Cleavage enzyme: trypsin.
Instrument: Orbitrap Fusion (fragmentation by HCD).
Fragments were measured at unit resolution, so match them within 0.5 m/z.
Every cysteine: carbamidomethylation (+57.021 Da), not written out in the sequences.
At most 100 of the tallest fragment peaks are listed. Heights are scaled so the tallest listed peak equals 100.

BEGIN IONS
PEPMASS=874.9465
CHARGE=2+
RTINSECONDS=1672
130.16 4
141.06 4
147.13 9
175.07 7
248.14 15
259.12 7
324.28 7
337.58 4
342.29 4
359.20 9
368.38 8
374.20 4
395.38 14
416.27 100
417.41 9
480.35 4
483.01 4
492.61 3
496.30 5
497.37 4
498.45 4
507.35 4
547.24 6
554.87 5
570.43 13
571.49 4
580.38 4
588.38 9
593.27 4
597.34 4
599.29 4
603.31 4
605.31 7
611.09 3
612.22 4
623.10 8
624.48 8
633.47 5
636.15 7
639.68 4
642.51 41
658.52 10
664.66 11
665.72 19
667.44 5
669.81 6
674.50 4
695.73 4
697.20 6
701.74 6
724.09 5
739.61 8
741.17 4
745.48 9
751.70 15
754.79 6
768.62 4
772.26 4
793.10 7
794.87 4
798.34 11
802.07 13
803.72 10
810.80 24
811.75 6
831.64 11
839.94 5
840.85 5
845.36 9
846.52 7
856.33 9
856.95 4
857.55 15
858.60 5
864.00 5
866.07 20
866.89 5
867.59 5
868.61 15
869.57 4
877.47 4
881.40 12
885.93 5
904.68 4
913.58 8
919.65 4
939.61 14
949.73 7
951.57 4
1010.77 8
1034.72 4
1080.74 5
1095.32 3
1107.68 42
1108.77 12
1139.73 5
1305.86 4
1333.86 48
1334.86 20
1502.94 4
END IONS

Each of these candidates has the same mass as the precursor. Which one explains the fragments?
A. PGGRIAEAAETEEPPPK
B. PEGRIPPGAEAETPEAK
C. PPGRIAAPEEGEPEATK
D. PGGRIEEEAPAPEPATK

D.

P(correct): 99%
Assignments:
- y_1-17, 130.16
- y_1, 147.13
- y_2, 248.14
- b_4, 368.38
- y_4, 416.27
- y_4 M+1, 417.41
- y_11^2, 570.43
- y_6-18, 624.48
- y_6, 642.51
- b_7, 739.61
- b_15^2, 751.70
- y_15^2, 798.34
- b_16^2, 802.07
- y_8, 810.80
- y_8 M+1, 811.75
- precursor-18^2, 866.07
- b_8, 868.61
- b_8 M+1, 869.57
- y_9, 881.40
- b_9, 939.61
- y_10, 1010.77
- b_11, 1107.68
- b_11 M+1, 1108.77
- y_11, 1139.73
- b_13, 1333.86
- b_13 M+1, 1334.86